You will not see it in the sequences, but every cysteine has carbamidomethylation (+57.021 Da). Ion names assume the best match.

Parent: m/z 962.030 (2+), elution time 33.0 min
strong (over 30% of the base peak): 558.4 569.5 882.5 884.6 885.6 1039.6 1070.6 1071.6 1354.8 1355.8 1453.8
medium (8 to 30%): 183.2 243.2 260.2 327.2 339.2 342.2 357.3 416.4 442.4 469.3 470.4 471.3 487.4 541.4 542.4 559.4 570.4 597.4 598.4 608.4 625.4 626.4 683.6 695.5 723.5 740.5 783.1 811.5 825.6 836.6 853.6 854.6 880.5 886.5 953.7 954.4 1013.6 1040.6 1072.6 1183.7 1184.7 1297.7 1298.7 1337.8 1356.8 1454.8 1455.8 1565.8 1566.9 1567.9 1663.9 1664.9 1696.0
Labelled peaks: 260.2 [y2+] | 416.4 [y4+] | 487.4 [y5+] | 558.4 [y6+] | 884.6 [y9+] | 1013.6 [y10+] | 1070.6 [y11+] | 1183.7 [y12+] | 1297.7 [y13+] | 1354.8 [y14+] | 1453.8 [y15+] | 1566.9 [y16+] | 1696.0 [y17+] | 357.3 [b3+] | 470.4 [b4+] | 569.5 [b5+] | 626.4 [b6+] | 740.5 [b7+] | 853.6 [b8+] | 1039.6 [b10+] | 683.6 [b13++] | 783.1 [b16++] | 1663.9 [b17+] | 243.2 [y2-NH3+] | 342.2 [y3-NH3+] | 469.3 [y5-H2O+] | 339.2 [b3-H2O+] | 608.4 [b6-H2O+] | 723.5 [b7-NH3+] | 836.6 [b8-NH3+] | 442.4 [a4+] | 825.6 [a8+] | 541.4 [a5+ or y6-NH3+] | 1337.8 [y14-NH3+ or a13+] | 471.3 [b4+ 13C] | 559.4 [y6+ 13C] | 570.4 [b5+ 13C] | 854.6 [b8+ 13C] | 885.6 [y9+ 13C] | 1040.6 [b10+ 13C] | 1071.6 [y11+ 13C] | 1184.7 [y12+ 13C] | 1298.7 [y13+ 13C] | 1355.8 [y14+ 13C] | 1454.8 [y15+ 13C] | 1567.9 [y16+ 13C] | 1664.9 [b17+ 13C]
Sequence: KVELVGNIGEPNDAAGVLK
Est. probability: 0.99
Other contenders: none
Mods: none | Formula: C84H143N23O28 | Theoretical neutral mass: 1922.0473 Da | Matched intensity: 84% | Backbone bonds with an ion: 14 of 18 | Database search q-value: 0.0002 | Observed mass: 1922.045 Da | Order not shown by the fragments: K1-V2, P11-D13, L18-K19

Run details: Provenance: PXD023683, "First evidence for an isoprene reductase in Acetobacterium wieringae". The sample: organism: enrichment culture (Acetobacterium wieringae and Comamonas sp.); material: cells; medium: H2/bicarbonate minimal medium; treatment: isoprene; time: 10 days. enzyme=trypsin. The fragmentation method was HCD, and the measurements were made on Orbitrap Fusion Lumos. The fragment scans are low resolution (about ±0.5 m/z).